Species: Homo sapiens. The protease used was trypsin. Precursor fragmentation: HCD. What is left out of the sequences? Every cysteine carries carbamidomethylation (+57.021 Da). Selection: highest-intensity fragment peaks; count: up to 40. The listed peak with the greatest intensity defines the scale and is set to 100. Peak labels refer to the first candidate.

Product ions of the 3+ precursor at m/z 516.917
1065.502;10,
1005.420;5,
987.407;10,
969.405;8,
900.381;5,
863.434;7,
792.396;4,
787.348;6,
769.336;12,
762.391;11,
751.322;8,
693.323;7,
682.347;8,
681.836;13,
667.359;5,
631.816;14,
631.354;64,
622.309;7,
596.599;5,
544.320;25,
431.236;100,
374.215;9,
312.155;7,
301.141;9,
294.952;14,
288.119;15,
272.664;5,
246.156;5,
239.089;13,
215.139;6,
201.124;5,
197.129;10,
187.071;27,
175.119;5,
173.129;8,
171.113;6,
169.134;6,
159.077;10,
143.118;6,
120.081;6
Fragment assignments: {"internal IG-CO": 143.118, "a2": 159.077, "internal PV-CO": 169.134, "internal IG": 171.113, "internal SI-CO": 173.129, "y1": 175.119, "b2": 187.071, "internal PV": 197.129, "internal SI": 201.124, "y2": 246.156, "y5++": 272.664, "b3": 288.119, "internal PVN[+0.9840]": 312.155, "y3": 374.215, "y4": 431.236, "y5": 544.320, "y12-H2O++": 622.309, "y6": 631.354, "y13++": 681.836, "y7": 762.391, "b8-H2O": 769.336, "b8": 787.348, "y8": 863.434, "b9-H2O": 900.381, "b10-H2O": 987.407, "b10": 1005.420, "y10": 1065.502}
Peptide candidates:
1) GETPVN[+0.9840]STMSIGQAR, high, 99%
Modifications: deamidation on N6
Theoretical neutral mass: 1547.7250 Da
Share of listed intensity explained: 79%
Bond coverage: 11 of 14
Protein match: Guanine nucleotide-binding protein G(I)/G(S)/G(O) subunit gamma-3 (GNG3, P63215)
Residues: 3-17
Taxon: Homo sapiens
Observed mass: 1547.729 Da
Order taken from the database: G1-E2, P4-V5, N6-S7